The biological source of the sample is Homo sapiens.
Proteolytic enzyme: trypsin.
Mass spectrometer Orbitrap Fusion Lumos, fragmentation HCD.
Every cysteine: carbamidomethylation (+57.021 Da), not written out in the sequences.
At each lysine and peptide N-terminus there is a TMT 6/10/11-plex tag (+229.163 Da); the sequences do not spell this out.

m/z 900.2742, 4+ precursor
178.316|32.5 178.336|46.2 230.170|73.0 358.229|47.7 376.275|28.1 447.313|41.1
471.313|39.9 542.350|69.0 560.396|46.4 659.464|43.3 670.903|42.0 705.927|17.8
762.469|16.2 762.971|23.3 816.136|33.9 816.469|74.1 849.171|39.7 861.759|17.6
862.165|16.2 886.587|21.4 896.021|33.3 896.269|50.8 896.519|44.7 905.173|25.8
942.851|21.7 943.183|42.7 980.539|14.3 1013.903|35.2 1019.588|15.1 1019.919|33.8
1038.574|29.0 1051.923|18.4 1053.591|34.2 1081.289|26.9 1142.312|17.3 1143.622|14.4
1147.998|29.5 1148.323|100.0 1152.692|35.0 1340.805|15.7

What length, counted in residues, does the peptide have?
Residues: 23.

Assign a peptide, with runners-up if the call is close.
- QLAPIWDKLGETYKDHENIVIAK: 99%

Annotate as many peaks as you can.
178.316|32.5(unassigned) 178.336|46.2(unassigned) 230.170|73.0(intact tag) 358.229|47.7(b1) 376.275|28.1(y1) 447.313|41.1(y2)
471.313|39.9(b2) 542.350|69.0(b3) 560.396|46.4(y3) 659.464|43.3(y4) 670.903|42.0(unassigned) 705.927|17.8(b8(2+))
762.469|16.2(b9(2+)) 762.971|23.3(b9(2+) isotope) 816.136|33.9(b15(3+)) 816.469|74.1(b15(3+) isotope) 849.171|39.7(y16(3+)) 861.759|17.6(unassigned)
862.165|16.2(unassigned) 886.587|21.4(y6) 896.021|33.3(p-17(4+)) 896.269|50.8(p-17(4+) isotope) 896.519|44.7(p-17(4+) 2nd isotope) 905.173|25.8(unassigned)
942.851|21.7(b18(3+)) 943.183|42.7(b18(3+) isotope) 980.539|14.3(b19(3+)) 1013.903|35.2(unassigned) 1019.588|15.1(y20(3+)) 1019.919|33.8(y20(3+) isotope)
1038.574|29.0(unassigned) 1051.923|18.4(unassigned) 1053.591|34.2(b7) 1081.289|26.9(unassigned) 1142.312|17.3(unassigned) 1143.622|14.4(unassigned)
1147.998|29.5(unassigned) 1148.323|100.0(unassigned) 1152.692|35.0(y8) 1340.805|15.7(unassigned)

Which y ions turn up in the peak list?
y1, y2, y3, y4, y6, y8, y16 and y20.

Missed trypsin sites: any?
2, after K8 and K14.